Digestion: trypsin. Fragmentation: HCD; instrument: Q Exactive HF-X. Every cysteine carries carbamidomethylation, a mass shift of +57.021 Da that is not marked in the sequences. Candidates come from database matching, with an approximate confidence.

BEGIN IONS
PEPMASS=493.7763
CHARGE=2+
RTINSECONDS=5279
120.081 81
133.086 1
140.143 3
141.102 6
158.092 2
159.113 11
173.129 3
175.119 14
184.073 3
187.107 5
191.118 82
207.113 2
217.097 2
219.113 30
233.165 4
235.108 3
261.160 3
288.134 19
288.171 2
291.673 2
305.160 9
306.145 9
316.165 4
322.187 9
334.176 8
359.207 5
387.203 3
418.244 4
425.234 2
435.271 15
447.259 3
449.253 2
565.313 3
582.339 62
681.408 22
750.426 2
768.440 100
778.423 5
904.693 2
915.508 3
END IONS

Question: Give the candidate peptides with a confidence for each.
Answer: AFSVFLFR
Posterior probability: 99%

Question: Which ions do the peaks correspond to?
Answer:
  120.081 immonium F
  158.092 y1-17
  159.113 internal SV-28
  175.119 y1
  187.107 internal SV
  191.118 a2
  207.113 internal FS-28
  217.097 internal FS-18
  219.113 b2
  233.165 internal FL-28
  235.108 internal FS
  261.160 internal FL
  288.134 b3-18
  291.673 y4^2+
  305.160 y2-17
  306.145 b3
  316.165 internal FSV-18
  322.187 y2
  334.176 internal FSV
  387.203 b4-18
  418.244 y3-17
  435.271 y3
  447.259 internal SVFL
  449.253 y7-18^2+
  565.313 y4-17
  582.339 y4
  681.408 y5
  750.426 y6-18
  768.440 y6
  915.508 y7

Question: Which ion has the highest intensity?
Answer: m/z: 768.440 | Ion: y6 | Description: the last 6 residues (SVFLFR), charge 1+

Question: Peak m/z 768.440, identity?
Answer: Ion: y6. m/z: 768.440. Corresponds to the last 6 residues (SVFLFR), charge 1+.

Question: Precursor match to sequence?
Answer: Calculated m/z 493.7765 implies an error of -0.5 ppm.